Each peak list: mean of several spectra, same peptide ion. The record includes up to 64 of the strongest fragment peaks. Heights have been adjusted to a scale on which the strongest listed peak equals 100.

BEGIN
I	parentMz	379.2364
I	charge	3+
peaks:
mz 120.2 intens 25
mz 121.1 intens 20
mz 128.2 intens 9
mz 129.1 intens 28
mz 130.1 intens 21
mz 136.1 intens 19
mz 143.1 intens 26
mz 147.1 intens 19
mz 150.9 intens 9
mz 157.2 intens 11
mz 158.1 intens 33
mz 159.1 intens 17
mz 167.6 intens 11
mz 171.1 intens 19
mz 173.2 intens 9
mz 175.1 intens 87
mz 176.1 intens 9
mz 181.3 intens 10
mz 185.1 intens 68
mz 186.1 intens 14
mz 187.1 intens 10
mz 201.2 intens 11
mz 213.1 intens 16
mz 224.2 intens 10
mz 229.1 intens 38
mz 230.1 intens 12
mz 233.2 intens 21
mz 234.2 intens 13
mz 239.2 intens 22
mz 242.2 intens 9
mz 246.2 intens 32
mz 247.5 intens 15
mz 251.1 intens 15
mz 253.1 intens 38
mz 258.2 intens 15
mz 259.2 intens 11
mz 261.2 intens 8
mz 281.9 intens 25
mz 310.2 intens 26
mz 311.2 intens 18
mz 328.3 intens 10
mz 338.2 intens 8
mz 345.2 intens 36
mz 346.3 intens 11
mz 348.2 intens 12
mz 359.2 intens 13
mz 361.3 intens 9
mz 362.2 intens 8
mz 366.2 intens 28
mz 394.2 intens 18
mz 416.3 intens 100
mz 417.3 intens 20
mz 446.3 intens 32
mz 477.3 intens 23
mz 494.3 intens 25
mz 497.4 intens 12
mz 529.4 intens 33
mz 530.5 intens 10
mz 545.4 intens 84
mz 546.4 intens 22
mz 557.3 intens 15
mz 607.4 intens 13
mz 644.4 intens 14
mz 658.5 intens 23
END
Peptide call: KLHDLLAVAR
Probability correct: 0.99
Modifications: none
Formula: C51H90N16O13
Theoretical neutral mass: 1134.6873 Da
Intensity explained: 31%
Bonds covered: 7 of 9
Order taken from the database: K1-L2, H3-D4
Marked peaks:
m/z 175.1: y(1)
m/z 246.2: y(2)
m/z 345.2: y(3)
m/z 416.3: y(4)
m/z 529.4: y(5)
m/z 242.2: b(2)
m/z 494.3: b(4)
m/z 607.4: b(5)
m/z 157.2: y(1)-H2O
m/z 158.1: y(1)-NH3
m/z 224.2: b(2)-H2O
m/z 477.3: b(4)-NH3
m/z 417.3: y(4) isotope
m/z 530.5: y(5) isotope

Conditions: Taxonomy: Zea mays. Which fragmentation method? HCD. Low-resolution MS/MS; allow 0.5 m/z on fragment masses.